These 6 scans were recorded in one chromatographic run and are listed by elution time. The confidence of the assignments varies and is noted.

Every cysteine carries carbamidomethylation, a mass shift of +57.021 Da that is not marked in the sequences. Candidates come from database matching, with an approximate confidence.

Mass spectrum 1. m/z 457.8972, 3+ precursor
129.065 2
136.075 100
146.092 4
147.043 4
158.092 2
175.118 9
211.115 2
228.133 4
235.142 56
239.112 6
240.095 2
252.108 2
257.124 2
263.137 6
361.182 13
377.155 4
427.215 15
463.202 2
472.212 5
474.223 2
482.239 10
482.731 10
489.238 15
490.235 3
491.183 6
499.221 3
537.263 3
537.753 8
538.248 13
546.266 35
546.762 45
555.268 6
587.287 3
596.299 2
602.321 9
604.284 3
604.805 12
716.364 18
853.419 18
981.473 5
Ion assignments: y1 +R at 175.118 | y3 +GE at 361.182 | y4 +Q at 489.238 | y5 +I at 602.321 | y6 +N at 716.364 | y7 +H at 853.419 | y7++ at 427.215 | y8 +Q at 981.473 | y9++ +Q at 555.268 | y10++ +V at 604.805 | b2 +YV at 263.137 | y1-NH3 at 158.092 | y4-NH3 at 472.212 | y8-H2O++ at 482.239 | y8-NH3++ at 482.731 | y9-H2O++ at 546.266 | y9-NH3++ at 546.762 | a2 at 235.142 | int. VQ at 228.133 | int. HN at 252.108 | int. QQ at 257.124 | imm Y at 136.075
Leading candidate: YVQQHNIQGER, probability 99%
Mass error: +0.5 ppm
Explained intensity: 85%

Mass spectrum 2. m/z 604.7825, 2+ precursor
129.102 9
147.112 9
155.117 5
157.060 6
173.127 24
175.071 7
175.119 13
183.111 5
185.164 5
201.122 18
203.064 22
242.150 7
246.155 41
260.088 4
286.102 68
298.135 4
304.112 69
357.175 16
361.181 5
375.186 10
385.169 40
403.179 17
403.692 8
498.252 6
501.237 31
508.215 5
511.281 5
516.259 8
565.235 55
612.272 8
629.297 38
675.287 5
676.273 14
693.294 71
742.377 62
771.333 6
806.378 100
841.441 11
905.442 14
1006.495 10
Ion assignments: y1 +R at 175.119 | y2 +A at 246.155 | y3 +D at 361.181 | y4 +M(ox) at 508.215 | y5 +G at 565.235 | y6 +Q at 693.294 | y7 +L at 806.378 | y7++ at 403.692 | y8 +V at 905.442 | y9 +T at 1006.495 | b2 +SD at 203.064 | b3 +T at 304.112 | b4 +V at 403.179 | b5 +L at 516.259 | y5-CH4SO at 501.237 | y6-CH4SO at 629.297 | y6-H2O at 675.287 | y6-NH3 at 676.273 | y7-CH4SO at 742.377 | y8-CH4SO at 841.441 | b3-H2O at 286.102 | b4-H2O at 385.169 | b5-H2O at 498.252 | a2 at 175.071 | a4 at 375.186 | int. TV-CO at 173.127 | int. TV-H2O at 183.111 | int. TV at 201.122 | int. LQ at 242.150
Leading candidate: SDTVLQGM(ox)DAR, probability 99%
Mass error: +0.1 ppm
Explained intensity: 91%

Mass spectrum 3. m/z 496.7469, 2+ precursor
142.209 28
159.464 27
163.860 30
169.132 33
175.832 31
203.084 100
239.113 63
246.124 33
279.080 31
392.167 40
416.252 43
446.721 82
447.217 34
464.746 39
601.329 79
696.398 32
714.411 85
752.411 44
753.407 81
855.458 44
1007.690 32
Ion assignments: y4 at 416.252 | y6 +AN at 601.329 | y7 +L at 714.411 | b2 +M(ox)M at 279.080 | b3 +L at 392.167 | y7-H2O at 696.398 | precursor-CH4SO++ at 464.746
Leading candidate: M(ox)MLANPATK, probability 55%; MM(ox)LANPATK, probability 35%

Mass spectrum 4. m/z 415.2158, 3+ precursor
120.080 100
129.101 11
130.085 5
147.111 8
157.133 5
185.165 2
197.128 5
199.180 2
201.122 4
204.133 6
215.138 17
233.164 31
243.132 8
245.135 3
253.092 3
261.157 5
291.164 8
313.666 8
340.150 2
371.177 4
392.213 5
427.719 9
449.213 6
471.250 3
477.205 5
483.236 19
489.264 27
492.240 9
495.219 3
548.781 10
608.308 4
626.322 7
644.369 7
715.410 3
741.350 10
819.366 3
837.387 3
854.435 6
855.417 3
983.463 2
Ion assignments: y1 +K at 147.111 | y2 +G at 204.133 | y3 +S at 291.164 | y4 +T at 392.213 | y5 +P at 489.264 | y5++ at 245.135 | y6 +H at 626.322 | y6++ at 313.666 | y7 +D at 741.350 | y7++ at 371.177 | y8 +L at 854.435 | y8++ at 427.719 | y9 +E at 983.463 | y9++ at 492.240 | y10++ +L at 548.781 | b2 +FL at 261.157 | y1-H2O at 129.101 | y1-NH3 at 130.085 | y5-H2O at 471.250 | y6-H2O at 608.308 | y9-H2O++ at 483.236 | a2 at 233.164 | int. LE-CO at 215.138 | int. LE at 243.132 | int. DH at 253.092 | int. ELDH at 495.219 | imm F at 120.080
Leading candidate: FLELDHPTSGK, probability 99%
Mass error: +0.9 ppm
Explained intensity: 87%

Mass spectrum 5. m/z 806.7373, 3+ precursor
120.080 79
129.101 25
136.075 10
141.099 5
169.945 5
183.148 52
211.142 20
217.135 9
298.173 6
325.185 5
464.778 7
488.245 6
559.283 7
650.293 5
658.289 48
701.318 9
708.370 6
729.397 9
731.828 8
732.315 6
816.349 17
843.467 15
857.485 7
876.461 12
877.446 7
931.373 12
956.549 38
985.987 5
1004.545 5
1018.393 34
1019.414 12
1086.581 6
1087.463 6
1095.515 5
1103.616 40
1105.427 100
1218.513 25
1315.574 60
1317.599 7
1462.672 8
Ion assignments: y5 at 701.318 | y6 +D at 816.349 | y7 +D at 931.373 | y8 +S at 1018.393 | y9 +S at 1105.427 | y10 +I at 1218.513 | y11 +P at 1315.574 | y11++ at 658.289 | y12++ +F at 731.828 | b8 at 843.467 | b9 +L at 956.549 | b10 +F at 1103.616 | b2-NH3 at 211.142 | b10-NH3 at 1086.581 | int. PIS at 298.173 | int. PQV at 325.185 | int. PQVY at 488.245 | int. PQVYA at 559.283 | imm F at 120.080 | imm Y at 136.075
Leading candidate: VKPQVYAGLFPISSDDYESFR, probability 90%
Mass error: -0.1 ppm
Explained intensity: 73%

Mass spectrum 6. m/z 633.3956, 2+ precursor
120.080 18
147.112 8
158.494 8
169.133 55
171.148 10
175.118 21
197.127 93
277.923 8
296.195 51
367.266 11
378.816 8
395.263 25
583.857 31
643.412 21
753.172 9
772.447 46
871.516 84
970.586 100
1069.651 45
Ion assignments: y1 +R at 175.118 | y5 at 643.412 | y6 +E at 772.447 | y7 +V at 871.516 | y8 +V at 970.586 | y9 +V at 1069.651 | y10++ +P at 583.857 | b2 +VP at 197.127 | b3 +V at 296.195 | b4 +V at 395.263 | a2 at 169.133 | a4 at 367.266
Leading candidate: VPVVVEIILER, probability 99%
Mass error: +0.9 ppm
Explained intensity: 89%

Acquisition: Protein cleavage by trypsin. Mass spectrometer Orbitrap Exploris 480, fragmentation HCD.